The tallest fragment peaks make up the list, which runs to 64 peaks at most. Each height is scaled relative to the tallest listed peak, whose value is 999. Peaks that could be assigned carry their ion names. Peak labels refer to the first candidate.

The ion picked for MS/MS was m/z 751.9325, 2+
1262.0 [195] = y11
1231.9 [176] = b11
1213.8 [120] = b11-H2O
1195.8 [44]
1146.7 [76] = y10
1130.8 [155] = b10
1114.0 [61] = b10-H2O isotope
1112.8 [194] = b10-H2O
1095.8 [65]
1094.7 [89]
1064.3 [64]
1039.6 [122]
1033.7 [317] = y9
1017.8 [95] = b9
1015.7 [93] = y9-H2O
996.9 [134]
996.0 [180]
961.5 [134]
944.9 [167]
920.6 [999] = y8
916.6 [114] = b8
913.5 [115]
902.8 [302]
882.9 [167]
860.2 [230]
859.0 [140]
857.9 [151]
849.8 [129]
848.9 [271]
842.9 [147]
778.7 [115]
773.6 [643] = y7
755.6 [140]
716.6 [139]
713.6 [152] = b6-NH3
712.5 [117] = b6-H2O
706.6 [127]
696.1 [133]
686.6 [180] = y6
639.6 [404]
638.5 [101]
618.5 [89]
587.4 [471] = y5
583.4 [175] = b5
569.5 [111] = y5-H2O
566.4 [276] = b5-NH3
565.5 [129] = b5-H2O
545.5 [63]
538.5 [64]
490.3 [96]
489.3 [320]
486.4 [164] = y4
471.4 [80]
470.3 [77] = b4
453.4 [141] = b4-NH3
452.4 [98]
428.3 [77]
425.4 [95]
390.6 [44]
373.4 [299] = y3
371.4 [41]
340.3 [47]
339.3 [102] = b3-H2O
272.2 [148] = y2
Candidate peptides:
* QLDLLFSVTLTPR (prob. 99%)
Modified residues: none; Theoretical neutral mass: 1501.8504 Da; Explained intensity: 54%; Bonds covered: 10 of 12; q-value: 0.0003; Source protein: CUB domain-containing protein 1 (CDCP1, Q9H5V8); Position in protein: 650-662; Observed mass: 1501.850 Da; Stretches of unproven order: Q1-L2, P12-R13

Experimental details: The specimen is from Homo sapiens. Recorded for this sample: strain: MDA-MB-231; material: cells; extract: avidin pulldown of biotinylated proteins. The proteins underwent trypsin digestion. These spectra were measured on LTQ Orbitrap Velos. Fragment tolerance: 0.5 m/z.